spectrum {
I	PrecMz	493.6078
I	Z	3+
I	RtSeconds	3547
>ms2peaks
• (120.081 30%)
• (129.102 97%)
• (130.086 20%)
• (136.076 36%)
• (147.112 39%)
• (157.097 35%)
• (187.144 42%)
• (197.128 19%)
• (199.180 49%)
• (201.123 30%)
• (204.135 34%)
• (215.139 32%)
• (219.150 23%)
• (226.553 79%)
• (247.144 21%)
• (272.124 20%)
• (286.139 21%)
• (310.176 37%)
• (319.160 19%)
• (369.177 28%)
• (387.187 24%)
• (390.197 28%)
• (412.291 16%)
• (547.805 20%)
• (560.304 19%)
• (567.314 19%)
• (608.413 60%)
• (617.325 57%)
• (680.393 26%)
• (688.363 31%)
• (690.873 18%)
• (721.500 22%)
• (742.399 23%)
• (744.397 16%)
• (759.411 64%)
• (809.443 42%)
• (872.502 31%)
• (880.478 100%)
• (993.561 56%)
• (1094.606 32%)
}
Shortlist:
1. VGDLTLAELKEYK [secure, 99%]
Modified residues: none
Precursor mass error: -0.8 ppm
Matched intensity: 51%
From protein: Glycerophosphoryl diester phosphodiesterase (Ferpe_0894, H9UBW3)
Order not fixed by the main ion series: V1-G2, K10-E11
Peak labels: 129.102 a2, 130.086 y1-NH3, 136.076 immonium Y, 147.112 y1, 157.097 b2, 187.144 int LT-CO, 197.128 int LT-H2O, 215.139 int LT, 272.124 b3, 286.139 int GDL, 310.176 y2, 387.187 int GDLT, 547.805 y9²⁺, 567.314 y4, 680.393 y5, 809.443 y6, 880.478 y7, 993.561 y8, 1094.606 y9
Another precursor seems to contribute: AVKIPVIAAGGIADGK (3+), giving 204.135 y2, 319.160 y3, 390.197 y4, 412.291 b4, 560.304 y6, 608.413 b6, 617.325 y7, 688.363 y8, 721.500 b7

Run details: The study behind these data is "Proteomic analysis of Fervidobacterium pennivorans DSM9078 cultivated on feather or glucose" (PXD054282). Taxonomy: Fervidobacterium pennivorans DSM 9078. Conditions of this sample: strain: DSM 9078; genome: CP003260. The proteins had been digested by trypsin. Mass spectrometer used: Orbitrap Exploris 480.